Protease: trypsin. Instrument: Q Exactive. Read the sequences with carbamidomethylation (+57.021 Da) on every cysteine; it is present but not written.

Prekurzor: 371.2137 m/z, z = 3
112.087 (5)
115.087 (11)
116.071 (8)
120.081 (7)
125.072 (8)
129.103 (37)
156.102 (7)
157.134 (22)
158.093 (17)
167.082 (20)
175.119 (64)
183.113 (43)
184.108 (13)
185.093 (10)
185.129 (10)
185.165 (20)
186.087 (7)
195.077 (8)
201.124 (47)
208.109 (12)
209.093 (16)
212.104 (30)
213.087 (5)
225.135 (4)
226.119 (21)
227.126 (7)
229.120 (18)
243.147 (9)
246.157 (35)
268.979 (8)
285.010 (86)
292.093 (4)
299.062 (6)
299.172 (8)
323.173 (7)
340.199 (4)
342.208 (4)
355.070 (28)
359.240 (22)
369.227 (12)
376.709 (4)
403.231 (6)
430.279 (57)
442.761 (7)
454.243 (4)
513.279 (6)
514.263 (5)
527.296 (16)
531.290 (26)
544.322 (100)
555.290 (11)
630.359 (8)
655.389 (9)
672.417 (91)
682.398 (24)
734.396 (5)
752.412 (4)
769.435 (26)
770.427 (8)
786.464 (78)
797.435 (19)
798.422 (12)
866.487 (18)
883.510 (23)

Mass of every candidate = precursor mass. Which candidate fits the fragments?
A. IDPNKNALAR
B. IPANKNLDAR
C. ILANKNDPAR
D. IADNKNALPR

A (IDPNKNALAR). Matches among the b and y ions: 9 for A, 3 for B, 4 for C and 2 for D.

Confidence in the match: secure
Fragment assignments: 112.087 [imm(R-NH3)] | 157.134 [int(AL-CO)] | 158.093 [y1-NH3] | 175.119 [y1] | 184.108 [int(PN-CO)] | 185.093 [int(DP-CO)] | 185.129 [int(AL)] | 186.087 [int(NA)] | 201.124 [a2] | 212.104 [int(PN)] | 213.087 [int(DP)] | 229.120 [b2] | 243.147 [int(NK)] | 246.157 [y2] | 299.172 [int(NAL)] | 340.199 [int(PNK)] | 359.240 [y3] | 430.279 [y4] | 454.243 [int(PNKN)] | 527.296 [y5-NH3] | 544.322 [y5] | 655.389 [y6-NH3] | 672.417 [y6] | 769.435 [y7-NH3] | 786.464 [y7] | 883.510 [y8]